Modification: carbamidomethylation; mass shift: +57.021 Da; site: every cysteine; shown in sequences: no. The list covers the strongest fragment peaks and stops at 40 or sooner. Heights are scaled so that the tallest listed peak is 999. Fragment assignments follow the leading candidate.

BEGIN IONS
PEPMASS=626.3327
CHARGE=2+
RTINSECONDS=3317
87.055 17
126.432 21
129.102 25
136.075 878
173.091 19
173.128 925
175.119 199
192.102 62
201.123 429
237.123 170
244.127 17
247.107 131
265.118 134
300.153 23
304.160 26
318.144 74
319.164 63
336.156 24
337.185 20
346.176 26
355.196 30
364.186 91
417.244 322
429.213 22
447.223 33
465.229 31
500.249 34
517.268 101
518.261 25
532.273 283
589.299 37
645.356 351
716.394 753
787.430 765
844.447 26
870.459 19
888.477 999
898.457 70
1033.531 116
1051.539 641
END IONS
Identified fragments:
imm Y: 136.075
int(TA): 173.091
a2: 173.128
y1: 175.119
b2: 201.123
int(YT-CO): 237.123
int(TAA): 244.127
int(YT-H2O): 247.107
int(YT): 265.118
int(AID): 300.153
y2: 304.160
int(YTA-H2O): 318.144
int(YTA): 336.156
b3-H2O: 346.176
b3: 364.186
y3: 417.244
b4-H2O: 447.223
b4: 465.229
y9-H2O^2: 517.268
b5-H2O: 518.261
y4: 532.273
b6-H2O: 589.299
y5: 645.356
y6: 716.394
y7: 787.430
y8-H2O: 870.459
y8: 888.477
y9-H2O: 1033.531
y9: 1051.539
ID: SLYTAAIDLER (prob. 0.99)
Modifications: none
Elemental formula: C55H90N14O19
Monoisotopic mass: 1250.6507 Da
Source protein: PRP1 splicing factor N-terminal domain-containing protein (SMACR_06522, A0A8S8ZC49)
Position in protein: 553-563
Species: Sordaria macrospora
Neutral mass: 1250.651 Da
Residues the ladder does not order: S1-L2

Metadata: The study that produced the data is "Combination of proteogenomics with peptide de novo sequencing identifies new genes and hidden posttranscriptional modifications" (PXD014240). This sample is of Sordaria macrospora origin. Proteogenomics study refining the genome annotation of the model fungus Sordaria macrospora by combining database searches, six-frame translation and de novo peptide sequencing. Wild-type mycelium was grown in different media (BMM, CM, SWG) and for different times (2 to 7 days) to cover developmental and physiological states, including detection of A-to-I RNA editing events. Sample details: strain: R19027 (wild type); genotype: wild type; genome: PRJNA391581; material: mycelium; time: 7 days; medium: BMM liquid medium; method: trypsin digestion, pH 8. For digestion, trypsin was used.